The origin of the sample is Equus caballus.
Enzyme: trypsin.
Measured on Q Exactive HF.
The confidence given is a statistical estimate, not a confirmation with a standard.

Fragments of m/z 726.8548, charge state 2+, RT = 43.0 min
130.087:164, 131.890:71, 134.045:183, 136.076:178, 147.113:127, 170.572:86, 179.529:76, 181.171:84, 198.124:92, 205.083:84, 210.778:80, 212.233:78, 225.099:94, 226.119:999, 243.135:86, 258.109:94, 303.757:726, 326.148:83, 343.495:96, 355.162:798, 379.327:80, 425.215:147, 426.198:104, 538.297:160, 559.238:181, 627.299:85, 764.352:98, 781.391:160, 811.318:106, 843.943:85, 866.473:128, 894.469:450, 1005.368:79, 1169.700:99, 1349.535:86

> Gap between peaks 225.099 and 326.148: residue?
Gap of 101.049 observed, consistent with residue mass 101.048 for threonine (T).

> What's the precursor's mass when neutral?
The calculation (m/z − 1.00728) × 2 returns 1451.695 Da.

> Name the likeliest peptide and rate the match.
HSTVLENLPQEAD
Confidence: firm, 99%

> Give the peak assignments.
y1 at 134.045, y2 at 205.083, y5 at 559.238, b2 at 225.099, b3 at 326.148, b4 at 425.215, b5 at 538.297, b7 at 781.391, b8 at 894.469, b7-NH3 at 764.352, a8 at 866.473, int PQE at 355.162, int PQEA at 426.198